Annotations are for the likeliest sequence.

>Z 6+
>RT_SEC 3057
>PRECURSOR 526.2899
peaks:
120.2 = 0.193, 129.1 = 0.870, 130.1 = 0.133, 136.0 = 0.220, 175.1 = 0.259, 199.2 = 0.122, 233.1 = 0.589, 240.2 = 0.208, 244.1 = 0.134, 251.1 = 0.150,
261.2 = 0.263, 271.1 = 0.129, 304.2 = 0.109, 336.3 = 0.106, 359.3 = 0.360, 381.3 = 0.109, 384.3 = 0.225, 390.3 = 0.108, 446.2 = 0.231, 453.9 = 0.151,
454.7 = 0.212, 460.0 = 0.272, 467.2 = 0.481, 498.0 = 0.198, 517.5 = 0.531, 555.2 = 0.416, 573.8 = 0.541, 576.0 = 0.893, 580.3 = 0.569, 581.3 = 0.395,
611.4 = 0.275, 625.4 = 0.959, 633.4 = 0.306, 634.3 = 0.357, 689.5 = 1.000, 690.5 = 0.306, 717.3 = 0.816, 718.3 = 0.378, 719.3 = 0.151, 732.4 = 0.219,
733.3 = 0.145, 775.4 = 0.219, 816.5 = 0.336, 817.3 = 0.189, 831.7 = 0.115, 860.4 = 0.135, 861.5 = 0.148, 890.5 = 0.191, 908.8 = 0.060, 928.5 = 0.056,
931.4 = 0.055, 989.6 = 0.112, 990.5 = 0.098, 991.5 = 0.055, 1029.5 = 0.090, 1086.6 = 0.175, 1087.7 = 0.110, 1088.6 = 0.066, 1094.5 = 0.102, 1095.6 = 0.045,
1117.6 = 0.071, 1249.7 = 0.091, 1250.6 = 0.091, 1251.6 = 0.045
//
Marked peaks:
175.1 → y1
304.2 → y2
467.2 → y3
580.3 → y4
717.3 → y5
359.3 → y5(2+)
816.5 → y6
1029.5 → y8
1086.6 → y9
775.4 → y13(2+)
517.5 → y13(3+)
555.2 → y14(3+)
261.2 → b2
390.3 → b3
454.7 → b7(2+)
576.0 → b9(2+)
890.5 → b7-H2O
233.1 → a2
625.4 → b10(2+) or y10(2+)
689.5 → b11(2+) or y11(2+)
1249.7 → y10 or b10
136.0 → Imm-Y
718.3 → y5 isotope
817.3 → y6 isotope
1087.7 → y9 isotope
Rank 1: FIEKPRHIEVQILGDKYGNVVHLYER
Probability: 99%
Elemental formula: C145H226N40O39
Calculated mass: 3151.6931 Da
Error: +0.8 ppm
Intensity explained: 57%
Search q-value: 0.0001
Order not fixed by the main ion series: F1-I2, K4-H7, I8-E9, V10-I12, G14-Y17, N19-V20

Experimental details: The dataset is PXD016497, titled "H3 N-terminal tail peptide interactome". Sample origin: Xenopus laevis. The peptides result from digestion with trypsin. Instrument used: Orbitrap Fusion. Fragmentation used: HCD. The fragment scans are low resolution (about ±0.5 m/z).